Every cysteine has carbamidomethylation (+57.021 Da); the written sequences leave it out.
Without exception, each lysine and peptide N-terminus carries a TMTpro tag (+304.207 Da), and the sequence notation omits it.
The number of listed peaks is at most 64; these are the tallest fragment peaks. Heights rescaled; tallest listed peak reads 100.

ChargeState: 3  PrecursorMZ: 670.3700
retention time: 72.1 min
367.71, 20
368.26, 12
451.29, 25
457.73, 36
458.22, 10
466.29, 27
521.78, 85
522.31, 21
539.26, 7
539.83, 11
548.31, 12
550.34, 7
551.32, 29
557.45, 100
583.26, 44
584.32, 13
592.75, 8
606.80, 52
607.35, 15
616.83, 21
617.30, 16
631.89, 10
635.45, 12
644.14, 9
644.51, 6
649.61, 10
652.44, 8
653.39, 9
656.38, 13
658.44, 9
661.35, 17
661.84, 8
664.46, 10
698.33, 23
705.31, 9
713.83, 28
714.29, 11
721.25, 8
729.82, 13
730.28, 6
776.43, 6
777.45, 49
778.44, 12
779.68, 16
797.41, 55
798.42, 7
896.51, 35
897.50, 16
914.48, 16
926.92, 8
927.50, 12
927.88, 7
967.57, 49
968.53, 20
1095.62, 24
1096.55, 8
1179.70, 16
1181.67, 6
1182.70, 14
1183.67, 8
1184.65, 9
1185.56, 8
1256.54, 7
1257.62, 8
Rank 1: MDLLHQAVVDGHITR (confidence 0.99)
PTMs: only the fixed ones; Molecular formula: C81[13C]7H146N24[15N]2O25S; Calculated monoisotopic mass: 2008.0849 Da; Precursor error: +1.6 ppm; Matched intensity: 64%; Cleavages seen: 8 of 14; From protein: D-hydantoinase (KY5_6703, A0A291QJ36); Position in protein: 349-363; Observed mass: 2008.088 Da
Ion assignments: 457.73 (b5++), 521.78 (b6++), 539.26 (y10-H2O++), 548.31 (y10++ or b7-H2O++), 551.32 (b2), 557.45 (b7++), 583.26 (y5), 584.32 (y5 M+1), 606.80 (b8++), 616.83 (y11++), 656.38 (b9++), 698.33 (y6), 713.83 (b10++), 729.82 (y13++), 777.45 (b4), 778.44 (b4 M+1), 797.41 (y7), 798.42 (y7 M+1), 896.51 (y8), 897.50 (y8 M+1), 914.48 (b5), 967.57 (y9), 968.53 (y9 M+1), 1095.62 (y10), 1096.55 (y10 M+1)

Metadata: The sample material stems from Streptomyces formicae. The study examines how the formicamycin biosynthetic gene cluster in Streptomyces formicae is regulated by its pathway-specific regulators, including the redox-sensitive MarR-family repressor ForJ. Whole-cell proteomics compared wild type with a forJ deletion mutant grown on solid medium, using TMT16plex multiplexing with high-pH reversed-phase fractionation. Sample conditions: material: whole-cell biomass; medium: SFM agar; time: 5 days growth. Proteolysis was carried out with trypsin. Which instrument and fragmentation? Orbitrap Eclipse and CID. Fragment m/z values are accurate only to about 0.5.